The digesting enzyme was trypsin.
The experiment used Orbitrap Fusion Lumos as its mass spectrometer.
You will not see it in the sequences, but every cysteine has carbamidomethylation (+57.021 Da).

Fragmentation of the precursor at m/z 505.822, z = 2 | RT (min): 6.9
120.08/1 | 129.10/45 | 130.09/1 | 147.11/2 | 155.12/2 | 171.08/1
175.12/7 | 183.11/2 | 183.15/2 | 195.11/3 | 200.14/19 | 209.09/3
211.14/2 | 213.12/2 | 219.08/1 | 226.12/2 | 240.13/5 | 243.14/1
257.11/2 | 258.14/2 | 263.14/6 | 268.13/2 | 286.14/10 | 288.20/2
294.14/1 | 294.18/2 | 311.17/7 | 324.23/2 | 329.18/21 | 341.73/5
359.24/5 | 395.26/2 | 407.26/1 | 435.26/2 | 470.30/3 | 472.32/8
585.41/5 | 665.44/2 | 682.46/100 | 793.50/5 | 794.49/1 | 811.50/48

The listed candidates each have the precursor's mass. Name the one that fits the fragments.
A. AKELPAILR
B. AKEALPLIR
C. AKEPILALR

C
b and y ions matched: 9 for A, 8 for B and 11 for C.

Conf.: 99%
Ions assigned:
mz,ion
175.12,y1
183.11,b2-17
183.15,internal PI-28
200.14,b2
211.14,internal PI
240.13,internal KE-18
258.14,internal KE
288.20,y2
311.17,b3-18
324.23,internal PIL
329.18,b3
341.73,y6^2
359.24,y3
395.26,internal PILA
470.30,y8^2
472.32,y4
585.41,y5
665.44,y6-17
682.46,y6
793.50,y7-18
811.50,y7